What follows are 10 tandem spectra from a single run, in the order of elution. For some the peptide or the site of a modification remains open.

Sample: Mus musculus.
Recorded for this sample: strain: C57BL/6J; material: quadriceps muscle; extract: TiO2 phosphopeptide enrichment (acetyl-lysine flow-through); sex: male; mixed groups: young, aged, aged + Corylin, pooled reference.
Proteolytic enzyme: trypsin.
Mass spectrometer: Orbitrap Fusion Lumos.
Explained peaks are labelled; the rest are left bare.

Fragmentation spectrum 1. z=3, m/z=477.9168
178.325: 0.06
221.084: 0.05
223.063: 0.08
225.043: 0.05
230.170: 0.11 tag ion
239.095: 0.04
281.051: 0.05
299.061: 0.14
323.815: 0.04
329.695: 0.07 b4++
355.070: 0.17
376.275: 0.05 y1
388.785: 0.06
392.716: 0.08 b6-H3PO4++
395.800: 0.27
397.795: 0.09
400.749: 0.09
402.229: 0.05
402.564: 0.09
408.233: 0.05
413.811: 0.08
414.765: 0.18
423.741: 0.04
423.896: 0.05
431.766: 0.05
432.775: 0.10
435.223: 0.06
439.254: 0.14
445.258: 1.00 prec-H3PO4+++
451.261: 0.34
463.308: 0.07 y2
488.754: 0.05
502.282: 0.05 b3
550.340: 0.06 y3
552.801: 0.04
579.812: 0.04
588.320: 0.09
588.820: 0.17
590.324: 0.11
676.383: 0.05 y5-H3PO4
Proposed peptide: (tmt)-SGQRGS(ph)SSK(tmt) (good, 95%)
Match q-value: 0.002
Precursor neutral mass: 1430.729 Da
Residues whose order the peaks leave open: S1-Q3, G5-S6

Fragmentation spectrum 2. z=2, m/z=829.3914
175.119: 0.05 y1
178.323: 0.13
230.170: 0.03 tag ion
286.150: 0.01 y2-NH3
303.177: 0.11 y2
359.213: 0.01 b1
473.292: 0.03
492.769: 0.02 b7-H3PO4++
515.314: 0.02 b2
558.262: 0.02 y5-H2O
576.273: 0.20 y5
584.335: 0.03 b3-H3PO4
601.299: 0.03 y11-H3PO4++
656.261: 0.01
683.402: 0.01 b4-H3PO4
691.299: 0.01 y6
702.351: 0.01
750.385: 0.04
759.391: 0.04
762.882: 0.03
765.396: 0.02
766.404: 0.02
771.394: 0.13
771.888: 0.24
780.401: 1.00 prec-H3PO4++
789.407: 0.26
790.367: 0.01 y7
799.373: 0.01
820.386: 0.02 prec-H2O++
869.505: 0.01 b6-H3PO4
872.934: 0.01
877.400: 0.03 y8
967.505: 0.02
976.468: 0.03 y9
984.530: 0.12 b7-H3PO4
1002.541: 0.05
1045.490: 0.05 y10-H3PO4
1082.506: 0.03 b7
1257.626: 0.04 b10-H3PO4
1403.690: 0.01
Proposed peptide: (tmt)-ERS(ph)VSVDSGEQR (firm, 99%)
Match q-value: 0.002
Precursor neutral mass: 1656.768 Da
Residues whose order the peaks leave open: S8-E10

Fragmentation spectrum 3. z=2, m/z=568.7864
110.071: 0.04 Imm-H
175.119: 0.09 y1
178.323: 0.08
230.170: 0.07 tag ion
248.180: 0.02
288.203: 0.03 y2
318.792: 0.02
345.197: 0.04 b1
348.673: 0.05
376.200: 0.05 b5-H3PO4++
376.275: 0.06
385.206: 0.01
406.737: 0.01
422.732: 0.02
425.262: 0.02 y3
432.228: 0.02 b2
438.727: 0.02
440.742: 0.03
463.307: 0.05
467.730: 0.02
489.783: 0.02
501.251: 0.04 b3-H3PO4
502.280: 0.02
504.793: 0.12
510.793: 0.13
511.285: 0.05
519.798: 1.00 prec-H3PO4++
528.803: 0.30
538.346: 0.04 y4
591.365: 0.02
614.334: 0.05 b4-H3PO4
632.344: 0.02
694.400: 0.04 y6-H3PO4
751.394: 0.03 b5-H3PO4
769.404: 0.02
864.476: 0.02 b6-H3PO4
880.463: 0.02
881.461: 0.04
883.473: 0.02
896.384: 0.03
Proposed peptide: (tmt)-DSS(ph)LHLR (good, 95%)
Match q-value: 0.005
Precursor neutral mass: 1135.558 Da
Residues whose order the peaks leave open: none

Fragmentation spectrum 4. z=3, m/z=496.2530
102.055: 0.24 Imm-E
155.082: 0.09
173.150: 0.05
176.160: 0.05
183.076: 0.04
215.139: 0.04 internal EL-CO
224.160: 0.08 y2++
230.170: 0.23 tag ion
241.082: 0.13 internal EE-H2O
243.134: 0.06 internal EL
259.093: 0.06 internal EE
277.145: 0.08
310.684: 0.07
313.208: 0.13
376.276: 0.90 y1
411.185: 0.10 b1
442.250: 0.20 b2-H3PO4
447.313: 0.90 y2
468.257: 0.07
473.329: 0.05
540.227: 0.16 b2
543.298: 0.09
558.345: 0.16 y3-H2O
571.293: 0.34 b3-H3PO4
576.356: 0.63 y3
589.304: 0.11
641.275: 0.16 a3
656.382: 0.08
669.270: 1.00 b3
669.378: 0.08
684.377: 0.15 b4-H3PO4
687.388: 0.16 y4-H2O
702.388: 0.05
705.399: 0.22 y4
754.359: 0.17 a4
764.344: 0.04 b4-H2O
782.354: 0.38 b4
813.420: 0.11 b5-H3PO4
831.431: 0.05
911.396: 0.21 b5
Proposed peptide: (tmt)-T(ph)EELEEAK(tmt) (firm, 99%)
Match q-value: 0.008
Precursor neutral mass: 1485.737 Da
Residues whose order the peaks leave open: none

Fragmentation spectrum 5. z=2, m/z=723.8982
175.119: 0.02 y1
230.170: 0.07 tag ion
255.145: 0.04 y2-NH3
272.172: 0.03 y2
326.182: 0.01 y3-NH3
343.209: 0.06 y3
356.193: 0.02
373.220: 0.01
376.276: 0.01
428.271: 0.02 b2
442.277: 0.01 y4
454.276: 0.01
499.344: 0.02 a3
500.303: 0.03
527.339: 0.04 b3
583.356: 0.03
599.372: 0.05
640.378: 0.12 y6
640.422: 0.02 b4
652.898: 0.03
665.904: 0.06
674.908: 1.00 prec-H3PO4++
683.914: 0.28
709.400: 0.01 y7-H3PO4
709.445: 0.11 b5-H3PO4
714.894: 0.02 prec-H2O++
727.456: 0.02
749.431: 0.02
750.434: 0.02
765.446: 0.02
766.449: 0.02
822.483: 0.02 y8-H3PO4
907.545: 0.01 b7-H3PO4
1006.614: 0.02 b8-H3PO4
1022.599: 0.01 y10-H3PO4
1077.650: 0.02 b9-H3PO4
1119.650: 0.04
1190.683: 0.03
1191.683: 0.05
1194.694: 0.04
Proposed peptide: (tmt)-PTVIS(ph)PTVAPR (firm, 98%)
Precursor neutral mass: 1445.782 Da
Residues whose order the peaks leave open: P1-T2, P6-T7

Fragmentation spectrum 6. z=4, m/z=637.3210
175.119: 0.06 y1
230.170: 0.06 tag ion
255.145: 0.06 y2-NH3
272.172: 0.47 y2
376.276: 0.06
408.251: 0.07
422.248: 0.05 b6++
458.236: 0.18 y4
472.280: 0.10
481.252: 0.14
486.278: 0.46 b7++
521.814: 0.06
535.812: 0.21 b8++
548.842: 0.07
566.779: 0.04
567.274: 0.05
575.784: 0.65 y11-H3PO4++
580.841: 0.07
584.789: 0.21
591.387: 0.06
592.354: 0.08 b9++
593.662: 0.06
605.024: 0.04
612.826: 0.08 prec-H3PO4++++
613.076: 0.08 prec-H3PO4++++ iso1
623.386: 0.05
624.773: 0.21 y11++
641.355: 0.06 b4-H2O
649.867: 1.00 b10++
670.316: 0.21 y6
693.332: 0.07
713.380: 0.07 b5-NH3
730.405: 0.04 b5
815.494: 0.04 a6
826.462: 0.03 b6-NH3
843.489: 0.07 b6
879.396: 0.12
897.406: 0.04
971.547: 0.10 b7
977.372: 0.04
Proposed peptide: (tmt)-RSEGALQVLDPGSRT(ph)PDGEPR (fair, 70%) or (tmt)-RSEGALQVLDPGS(ph)RTPDGEPR (speculative, 30%)
Same sequence; the site is what is uncertain.
Precursor neutral mass: 2545.255 Da

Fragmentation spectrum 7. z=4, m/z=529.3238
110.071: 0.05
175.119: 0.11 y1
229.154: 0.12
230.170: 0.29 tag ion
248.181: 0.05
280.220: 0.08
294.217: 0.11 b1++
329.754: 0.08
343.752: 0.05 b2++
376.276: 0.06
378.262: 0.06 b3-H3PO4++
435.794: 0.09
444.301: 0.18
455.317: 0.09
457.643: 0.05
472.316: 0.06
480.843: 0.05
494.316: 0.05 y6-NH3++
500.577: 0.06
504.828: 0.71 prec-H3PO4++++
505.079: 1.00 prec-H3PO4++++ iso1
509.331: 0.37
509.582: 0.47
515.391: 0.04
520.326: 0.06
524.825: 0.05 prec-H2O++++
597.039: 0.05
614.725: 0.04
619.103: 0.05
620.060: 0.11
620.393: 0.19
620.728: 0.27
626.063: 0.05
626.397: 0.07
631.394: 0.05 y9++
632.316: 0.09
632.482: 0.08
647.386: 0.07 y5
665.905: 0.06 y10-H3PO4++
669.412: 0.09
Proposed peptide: (tmt)-K(tmt)VS(ph)AVSK(tmt)PVLYR (good, 85%)
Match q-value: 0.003
Precursor neutral mass: 2113.266 Da
Residues whose order the peaks leave open: A4-K7, P8-Y11

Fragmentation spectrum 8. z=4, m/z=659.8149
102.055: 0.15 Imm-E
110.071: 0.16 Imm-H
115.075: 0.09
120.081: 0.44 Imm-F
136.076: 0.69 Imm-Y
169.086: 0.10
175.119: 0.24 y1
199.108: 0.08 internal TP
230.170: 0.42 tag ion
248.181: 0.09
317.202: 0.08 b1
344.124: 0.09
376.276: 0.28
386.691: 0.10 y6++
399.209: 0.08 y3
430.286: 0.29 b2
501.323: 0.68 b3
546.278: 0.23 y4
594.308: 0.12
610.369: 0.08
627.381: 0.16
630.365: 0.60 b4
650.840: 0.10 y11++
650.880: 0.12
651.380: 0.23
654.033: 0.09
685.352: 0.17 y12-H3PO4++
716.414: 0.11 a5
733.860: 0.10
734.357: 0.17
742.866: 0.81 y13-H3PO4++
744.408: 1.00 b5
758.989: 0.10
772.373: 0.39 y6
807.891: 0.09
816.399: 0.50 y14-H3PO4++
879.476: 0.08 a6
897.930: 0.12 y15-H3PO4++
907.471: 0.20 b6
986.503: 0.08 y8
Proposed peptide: (tmt)-SLAENYFDS(ph)TGRLTPEFSHR (good, 85%) or (tmt)-SLAENYFDST(ph)GRLTPEFSHR (speculative, 5%) or (tmt)-SLAENYFDSTGRLT(ph)PEFSHR (speculative, 5%)
Same sequence; the site is what is uncertain.
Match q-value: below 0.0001
Precursor neutral mass: 2635.230 Da
Residues whose order the peaks leave open: F7-S9, T10-R12, L13-T14, P15-E16, S18-H19

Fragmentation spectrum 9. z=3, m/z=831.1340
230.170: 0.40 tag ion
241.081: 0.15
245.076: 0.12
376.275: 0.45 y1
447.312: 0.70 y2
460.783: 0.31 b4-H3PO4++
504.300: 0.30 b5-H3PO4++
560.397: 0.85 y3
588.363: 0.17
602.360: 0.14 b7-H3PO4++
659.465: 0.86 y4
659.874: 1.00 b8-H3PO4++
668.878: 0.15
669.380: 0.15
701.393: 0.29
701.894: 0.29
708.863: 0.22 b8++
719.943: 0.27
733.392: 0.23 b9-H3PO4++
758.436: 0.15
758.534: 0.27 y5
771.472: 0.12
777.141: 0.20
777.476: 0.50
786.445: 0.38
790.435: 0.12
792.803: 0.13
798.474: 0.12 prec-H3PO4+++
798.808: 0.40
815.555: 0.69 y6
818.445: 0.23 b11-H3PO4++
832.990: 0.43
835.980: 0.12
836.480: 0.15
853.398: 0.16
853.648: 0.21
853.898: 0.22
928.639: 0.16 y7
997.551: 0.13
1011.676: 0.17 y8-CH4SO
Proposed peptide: (tmt)-TK(tmt)YS(ph)SPVDM(ox)LGVVLAK(tmt) (tentative, 50%) or (tmt)-TK(tmt)YSS(ph)PVDM(ox)LGVVLAK(tmt) (speculative, 30%) or (tmt)-T(ph)K(tmt)YSSPVDM(ox)LGVVLAK(tmt) (speculative, 20%)
Same sequence; the site is what is uncertain.
Precursor neutral mass: 2490.380 Da

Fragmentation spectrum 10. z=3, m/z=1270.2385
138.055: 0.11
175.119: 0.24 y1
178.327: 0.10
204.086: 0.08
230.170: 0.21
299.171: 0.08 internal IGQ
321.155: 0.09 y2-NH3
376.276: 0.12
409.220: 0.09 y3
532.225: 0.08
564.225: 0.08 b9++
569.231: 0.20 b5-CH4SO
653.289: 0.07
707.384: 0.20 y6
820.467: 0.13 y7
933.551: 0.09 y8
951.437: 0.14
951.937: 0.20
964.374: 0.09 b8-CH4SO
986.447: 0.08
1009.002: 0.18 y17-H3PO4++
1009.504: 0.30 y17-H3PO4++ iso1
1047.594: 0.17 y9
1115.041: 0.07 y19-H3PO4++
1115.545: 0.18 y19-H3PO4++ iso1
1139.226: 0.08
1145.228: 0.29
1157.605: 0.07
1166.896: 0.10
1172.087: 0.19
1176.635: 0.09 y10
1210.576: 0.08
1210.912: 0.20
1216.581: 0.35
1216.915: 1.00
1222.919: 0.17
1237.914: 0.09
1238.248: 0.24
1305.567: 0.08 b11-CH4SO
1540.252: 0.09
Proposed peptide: (ac)-GDM(ox)RDHEEVLEIPDRDS(ph)EEELENIIGQIAYR (good, 90%)
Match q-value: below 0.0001
Precursor neutral mass: 3807.694 Da
Residues whose order the peaks leave open: G1-V9, L10-L21, G26-I28, A29-Y30